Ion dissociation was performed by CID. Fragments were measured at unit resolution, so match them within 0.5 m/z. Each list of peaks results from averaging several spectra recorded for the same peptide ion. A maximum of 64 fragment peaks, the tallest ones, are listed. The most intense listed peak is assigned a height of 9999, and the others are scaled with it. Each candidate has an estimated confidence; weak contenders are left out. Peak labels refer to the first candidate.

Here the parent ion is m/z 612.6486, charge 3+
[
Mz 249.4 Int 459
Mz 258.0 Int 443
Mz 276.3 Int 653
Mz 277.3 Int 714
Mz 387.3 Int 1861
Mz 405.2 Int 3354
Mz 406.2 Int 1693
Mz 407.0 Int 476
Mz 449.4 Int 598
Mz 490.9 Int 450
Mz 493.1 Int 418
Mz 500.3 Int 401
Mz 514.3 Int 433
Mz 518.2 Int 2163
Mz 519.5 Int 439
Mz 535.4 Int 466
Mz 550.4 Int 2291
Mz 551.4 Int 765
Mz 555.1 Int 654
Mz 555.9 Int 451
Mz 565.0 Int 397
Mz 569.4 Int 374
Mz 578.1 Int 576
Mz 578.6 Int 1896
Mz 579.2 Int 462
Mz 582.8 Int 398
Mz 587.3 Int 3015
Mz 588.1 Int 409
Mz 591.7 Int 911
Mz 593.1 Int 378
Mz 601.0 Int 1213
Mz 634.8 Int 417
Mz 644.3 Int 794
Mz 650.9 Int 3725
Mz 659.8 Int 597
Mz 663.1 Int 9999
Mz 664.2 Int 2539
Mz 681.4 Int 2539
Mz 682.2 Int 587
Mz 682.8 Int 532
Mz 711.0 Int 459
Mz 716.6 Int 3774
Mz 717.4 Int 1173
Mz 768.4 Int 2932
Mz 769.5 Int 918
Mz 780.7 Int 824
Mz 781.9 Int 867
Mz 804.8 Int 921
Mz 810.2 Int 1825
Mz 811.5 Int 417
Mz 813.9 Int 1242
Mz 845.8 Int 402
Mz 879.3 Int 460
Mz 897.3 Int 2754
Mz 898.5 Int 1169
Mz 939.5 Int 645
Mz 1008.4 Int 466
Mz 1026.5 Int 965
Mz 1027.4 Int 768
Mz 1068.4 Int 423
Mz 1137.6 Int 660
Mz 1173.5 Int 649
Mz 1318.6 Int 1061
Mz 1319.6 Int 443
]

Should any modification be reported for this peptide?
None to report.

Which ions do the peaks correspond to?
b6+	663.1
b12++	716.6
b11-H2O++	650.9
y3+	405.2
y9++	587.3
y6+	768.4
y7+	897.3
b6+ iso1	664.2
y5+	681.4
b5+	550.4
y4+	518.2
b10++ or y9-H2O++	578.6
y3-H2O+	387.3
y13++	813.9
b11+	1318.6
y8+	1026.5
y13-H2O++ or y13-NH3++	804.8
y6+ iso1	769.5
b13++	780.7
y8+ iso1	1027.4
b5+ iso1	551.4
b10-H2O+	1137.6
y9+	1173.5
b8+	939.5
y7++	449.4
b11++	659.8
y8-H2O+	1008.4
b11+ iso1	1319.6
b9+	1068.4
y4-H2O+	500.3
b10-H2O++	569.4

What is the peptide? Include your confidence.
{"PLPIEIFEESYLEEK": "99%"}